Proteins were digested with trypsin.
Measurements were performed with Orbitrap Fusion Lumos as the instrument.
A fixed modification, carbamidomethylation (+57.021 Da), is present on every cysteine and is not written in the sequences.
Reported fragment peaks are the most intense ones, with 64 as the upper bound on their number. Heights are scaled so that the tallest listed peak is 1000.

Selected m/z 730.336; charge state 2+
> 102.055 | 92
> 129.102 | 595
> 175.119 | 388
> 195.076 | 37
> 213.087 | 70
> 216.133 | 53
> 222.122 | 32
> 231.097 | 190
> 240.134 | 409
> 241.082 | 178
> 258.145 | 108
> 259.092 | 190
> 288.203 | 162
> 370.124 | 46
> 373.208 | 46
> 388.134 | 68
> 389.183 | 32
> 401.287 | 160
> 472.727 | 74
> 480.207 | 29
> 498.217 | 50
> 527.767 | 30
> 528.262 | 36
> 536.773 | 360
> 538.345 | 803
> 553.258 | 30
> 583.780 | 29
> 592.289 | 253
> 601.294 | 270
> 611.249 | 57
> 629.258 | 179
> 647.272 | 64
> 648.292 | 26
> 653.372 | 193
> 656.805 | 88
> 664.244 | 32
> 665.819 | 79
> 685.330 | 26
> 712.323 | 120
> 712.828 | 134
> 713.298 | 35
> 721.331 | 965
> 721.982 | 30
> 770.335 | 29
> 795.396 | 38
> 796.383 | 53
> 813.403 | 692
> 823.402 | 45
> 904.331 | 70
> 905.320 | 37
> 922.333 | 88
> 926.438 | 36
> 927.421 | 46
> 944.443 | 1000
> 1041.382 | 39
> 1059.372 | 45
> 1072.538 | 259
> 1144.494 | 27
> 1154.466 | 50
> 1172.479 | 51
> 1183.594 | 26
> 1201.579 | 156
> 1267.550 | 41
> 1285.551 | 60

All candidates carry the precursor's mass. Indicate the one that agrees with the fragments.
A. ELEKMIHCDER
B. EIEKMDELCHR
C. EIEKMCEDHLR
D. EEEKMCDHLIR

Best fit: D

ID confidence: 99%
Ions assigned: 102.055 is a1, 175.119 is y1, 231.097 is a2, 240.134 is internal EK-H2O, 241.082 is b2-H2O, 258.145 is internal EK, 259.092 is b2, 288.203 is y2, 370.124 is b3-H2O, 388.134 is b3, 389.183 is internal EKM, 401.287 is y3, 472.727 is y7^2, 498.217 is b4-H2O, 527.767 is y8-H2O^2, 528.262 is y8-NH3^2, 536.773 is y8^2, 538.345 is y4, 592.289 is y9-H2O^2, 601.294 is y9^2, 629.258 is b5-H2O, 647.272 is b5, 653.372 is y5, 656.805 is y10-H2O^2, 665.819 is y10^2, 721.331 is precursor-H2O^2, 795.396 is y6-H2O, 796.383 is y6-NH3, 813.403 is y6, 922.333 is b7, 926.438 is y7-H2O, 927.421 is y7-NH3, 944.443 is y7, 1041.382 is b8-H2O, 1072.538 is y8, 1154.466 is b9-H2O, 1172.479 is b9, 1201.579 is y9, 1267.550 is b10-H2O, 1285.551 is b10